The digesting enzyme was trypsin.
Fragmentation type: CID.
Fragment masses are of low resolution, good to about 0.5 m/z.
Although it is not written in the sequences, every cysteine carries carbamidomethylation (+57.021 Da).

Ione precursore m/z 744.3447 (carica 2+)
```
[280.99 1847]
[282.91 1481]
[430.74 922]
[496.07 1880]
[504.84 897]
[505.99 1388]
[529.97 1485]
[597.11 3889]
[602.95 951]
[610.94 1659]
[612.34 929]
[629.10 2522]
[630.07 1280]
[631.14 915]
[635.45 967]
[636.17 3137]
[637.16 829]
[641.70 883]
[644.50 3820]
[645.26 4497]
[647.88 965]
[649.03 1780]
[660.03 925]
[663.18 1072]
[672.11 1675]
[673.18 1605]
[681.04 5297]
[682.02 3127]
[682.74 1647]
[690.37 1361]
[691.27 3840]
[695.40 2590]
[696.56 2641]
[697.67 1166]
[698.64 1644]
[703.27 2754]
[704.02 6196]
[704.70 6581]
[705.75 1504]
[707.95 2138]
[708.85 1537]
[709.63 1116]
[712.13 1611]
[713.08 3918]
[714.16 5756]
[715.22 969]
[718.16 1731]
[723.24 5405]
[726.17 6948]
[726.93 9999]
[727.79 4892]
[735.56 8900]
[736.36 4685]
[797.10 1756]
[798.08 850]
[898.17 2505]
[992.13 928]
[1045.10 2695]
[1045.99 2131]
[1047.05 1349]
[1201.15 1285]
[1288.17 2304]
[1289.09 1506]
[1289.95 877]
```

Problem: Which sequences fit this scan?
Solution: AQSGVM[+15.9949]TAETGTYR
Est. probability: 99%
Could also be: n/a

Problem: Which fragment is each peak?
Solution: y4 (496.07), y5 (597.11), y6 (726.17), y7 (797.10), y8 (898.17), y9 (1045.10), y11 (1201.15), y12 (1288.17), y12 2+ (644.50), b7 (691.27), b10 (992.13), precursor-H2O 2+ (735.56), y7 isotope (798.08), y9 isotope (1045.99), y12 isotope (1289.09)

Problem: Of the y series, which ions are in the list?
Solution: y4, y5, y6, y7, y8, y9, y11 and y12.

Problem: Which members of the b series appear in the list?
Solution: b7 and b10.

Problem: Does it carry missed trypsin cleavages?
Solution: Zero missed sites.